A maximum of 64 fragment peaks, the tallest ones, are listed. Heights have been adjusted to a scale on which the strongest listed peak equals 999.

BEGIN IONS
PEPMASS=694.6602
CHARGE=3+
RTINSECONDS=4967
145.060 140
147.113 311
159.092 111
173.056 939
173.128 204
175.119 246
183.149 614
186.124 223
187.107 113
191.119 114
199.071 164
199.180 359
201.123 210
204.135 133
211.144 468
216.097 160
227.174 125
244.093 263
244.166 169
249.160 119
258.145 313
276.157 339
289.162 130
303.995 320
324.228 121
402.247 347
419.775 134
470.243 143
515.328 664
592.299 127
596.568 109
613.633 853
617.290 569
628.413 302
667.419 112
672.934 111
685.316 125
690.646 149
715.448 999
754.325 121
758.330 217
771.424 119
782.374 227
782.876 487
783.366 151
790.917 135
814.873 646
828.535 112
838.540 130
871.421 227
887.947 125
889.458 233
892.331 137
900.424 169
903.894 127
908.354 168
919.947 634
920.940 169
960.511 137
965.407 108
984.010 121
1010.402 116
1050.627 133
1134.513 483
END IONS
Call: N(+0.98)GAPIIM(+15.99)SFPHFYQADEK [0.98]
Calculated mass: 2080.9564 Da
Bonds covered: 9 of 17
Protein: SCARB2 protein (SCARB2, A6QQP4)
Protein's organism: Bos taurus
Measured neutral mass: 2080.959 Da
Explained peaks:
ion	m/z
y1	147.113
y2	276.157
y7	900.424
y9	1134.513
y12++	758.330
y13++	814.873
y14++	871.421
y15++	919.947
y15+++	613.633
b2	173.056
b3	244.093
b16++	903.894
y2-H2O	258.145
y13-CH4SO++	782.876
y15-CH4SO++	887.947
b8-H2O	783.366
a2	145.060
a3	216.097
int(PII)	324.228

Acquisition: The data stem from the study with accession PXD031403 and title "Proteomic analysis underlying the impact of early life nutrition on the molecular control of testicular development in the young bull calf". The sample comes from Bos taurus. The sample: material: testes parenchyma. Proteolytic enzyme: trypsin. Mass spectrometer: Q Exactive. Fragmentation method: HCD.